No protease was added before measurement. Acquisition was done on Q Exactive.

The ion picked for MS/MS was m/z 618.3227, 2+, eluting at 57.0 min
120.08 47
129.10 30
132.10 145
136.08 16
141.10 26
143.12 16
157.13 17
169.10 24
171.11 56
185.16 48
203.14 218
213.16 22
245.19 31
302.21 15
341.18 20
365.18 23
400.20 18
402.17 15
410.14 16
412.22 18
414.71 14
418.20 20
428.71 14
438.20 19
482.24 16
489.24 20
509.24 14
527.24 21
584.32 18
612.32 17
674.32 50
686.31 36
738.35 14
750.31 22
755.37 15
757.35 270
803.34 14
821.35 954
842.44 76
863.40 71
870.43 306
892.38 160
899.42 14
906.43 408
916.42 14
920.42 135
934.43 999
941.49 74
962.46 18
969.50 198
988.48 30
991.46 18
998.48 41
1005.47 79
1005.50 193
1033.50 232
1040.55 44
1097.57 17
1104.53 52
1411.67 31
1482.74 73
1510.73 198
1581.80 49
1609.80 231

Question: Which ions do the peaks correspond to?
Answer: 120.08: imm. F | 132.10: y1+ | 141.10: a2+ | 143.12: internal VA-CO | 169.10: b2+ | 171.11: internal VA | 185.16: internal IV-CO | 203.14: y2+ | 213.16: internal IV | 302.21: y3+ | 341.18: internal PDK | 402.17: b7-H2O++ | 410.14: internal DFM(+15.99) | 412.22: b4+ | 509.24: b5-H2O+ | 527.24: b5+ | 674.32: b6+ | 750.31: internal PDKDFM(+15.99) | 757.35: b7-CH4SO+ | 803.34: b7-H2O+ | 821.35: b7+ | 870.43: b8-CH4SO+ | 916.42: b8-H2O+ | 934.43: b8+ | 969.50: b9-CH4SO+ | 1005.50: a9+ | 1033.50: b9+ | 1040.55: b10-CH4SO+ | 1104.53: b10+

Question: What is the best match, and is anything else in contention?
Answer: APDKDFM(+15.99)IVAL
Probability: 99%

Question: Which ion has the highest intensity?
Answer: The ion observed at m/z 934.43 is b8+. It represents the first 8 residues (APDKDFMI), charge 1+.

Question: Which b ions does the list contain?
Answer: b2, b4, b5, b6, b7, b8, b9 and b10.

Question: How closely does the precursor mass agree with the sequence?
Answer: That is an error of +3.3 ppm, since the calculated m/z is 618.3207.